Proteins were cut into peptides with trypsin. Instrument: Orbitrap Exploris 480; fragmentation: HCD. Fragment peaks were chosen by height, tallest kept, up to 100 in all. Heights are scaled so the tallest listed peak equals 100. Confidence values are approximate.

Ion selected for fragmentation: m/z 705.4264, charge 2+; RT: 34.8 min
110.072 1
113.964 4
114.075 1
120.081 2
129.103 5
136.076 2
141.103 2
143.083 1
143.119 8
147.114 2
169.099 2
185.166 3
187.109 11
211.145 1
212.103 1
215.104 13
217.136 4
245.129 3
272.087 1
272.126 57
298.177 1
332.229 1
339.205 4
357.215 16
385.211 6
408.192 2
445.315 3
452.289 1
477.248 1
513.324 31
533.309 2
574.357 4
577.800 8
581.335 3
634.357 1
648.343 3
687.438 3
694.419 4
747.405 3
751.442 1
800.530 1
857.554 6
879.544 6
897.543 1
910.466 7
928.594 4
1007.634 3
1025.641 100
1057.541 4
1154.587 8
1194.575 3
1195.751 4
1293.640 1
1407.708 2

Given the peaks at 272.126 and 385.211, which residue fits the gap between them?
The spacing of 113.085 matches leucine or isoleucine (L/I), whose residue mass is 113.084.

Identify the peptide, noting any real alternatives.
DVGIPAGLIELGKK
Match probability: 99%

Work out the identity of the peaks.
129.103 -> y1-H2O | 141.103 -> int(PA-CO) | 147.114 -> y1 | 169.099 -> int(PA) | 187.109 -> a2 | 211.145 -> int(IP) | 215.104 -> b2 | 272.126 -> b3 | 332.229 -> y3 | 339.205 -> int(GIPA) | 357.215 -> a4 | 385.211 -> b4 | 445.315 -> y4 | 452.289 -> int(PAGLI) | 513.324 -> y10^2 | 574.357 -> y5 | 581.335 -> int(PAGLIE) | 687.438 -> y6 | 800.530 -> y7 | 857.554 -> y8 | 928.594 -> y9 | 1007.634 -> y10-H2O | 1025.641 -> y10 | 1195.751 -> y12

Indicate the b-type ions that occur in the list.
b2, b3 and b4.

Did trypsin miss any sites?
n = 1; after K13.

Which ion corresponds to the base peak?
The peak at m/z 1025.641 is assigned to y10, which represents the last 10 residues (PAGLIELGKK), charge 1+.